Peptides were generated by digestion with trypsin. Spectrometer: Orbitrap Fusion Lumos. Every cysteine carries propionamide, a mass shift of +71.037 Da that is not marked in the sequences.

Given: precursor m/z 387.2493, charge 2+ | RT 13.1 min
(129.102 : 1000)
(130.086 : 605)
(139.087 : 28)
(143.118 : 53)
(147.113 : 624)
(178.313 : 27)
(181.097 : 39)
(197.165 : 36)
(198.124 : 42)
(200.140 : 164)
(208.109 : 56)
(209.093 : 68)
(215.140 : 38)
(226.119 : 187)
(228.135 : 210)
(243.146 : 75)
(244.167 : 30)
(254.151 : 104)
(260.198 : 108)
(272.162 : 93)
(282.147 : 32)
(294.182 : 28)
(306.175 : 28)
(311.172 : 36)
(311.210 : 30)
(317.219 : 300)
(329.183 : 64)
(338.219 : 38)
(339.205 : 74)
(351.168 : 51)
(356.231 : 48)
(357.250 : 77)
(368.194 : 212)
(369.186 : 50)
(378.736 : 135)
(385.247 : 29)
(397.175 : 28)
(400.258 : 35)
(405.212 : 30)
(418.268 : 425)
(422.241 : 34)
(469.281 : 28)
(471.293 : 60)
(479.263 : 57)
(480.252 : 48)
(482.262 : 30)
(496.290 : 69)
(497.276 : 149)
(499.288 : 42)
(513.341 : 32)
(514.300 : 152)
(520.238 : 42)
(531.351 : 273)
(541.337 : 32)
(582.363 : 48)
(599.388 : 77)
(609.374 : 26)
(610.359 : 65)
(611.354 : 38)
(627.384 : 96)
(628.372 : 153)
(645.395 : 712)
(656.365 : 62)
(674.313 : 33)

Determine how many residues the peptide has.
A total of 7 residues.

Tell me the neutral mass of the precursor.
With 1.00728 as the proton mass, (m/z − 1.00728) × 2 = 772.484 Da.

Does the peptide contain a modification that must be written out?
No, none.

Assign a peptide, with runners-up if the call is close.
KNLTGIK - very strong, 99%

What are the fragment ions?
y1-H2O 129.10, y1-NH3 130.09, y1 147.11, int NL-CO 200.14, int LT 215.14, b2-NH3 226.12, int NL 228.14, b2 243.15, int LTG-H2O 254.15, y2 260.20, int LTG 272.16, int NLT-H2O 311.17, y3 317.22, int NLT 329.18, b3-H2O 338.22, b3-NH3 339.21, b3 356.23, precursor-NH3++ 378.74, int LTGI 385.25, y4-H2O 400.26, y4 418.27, b5-H2O 496.29, b5-NH3 497.28, y5-H2O 513.34, b5 514.30, y5 531.35, a6 599.39, b6-H2O 609.37, b6-NH3 610.36, b6 627.38, y6-NH3 628.37, y6 645.40

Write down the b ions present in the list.
b2, b3, b5 and b6.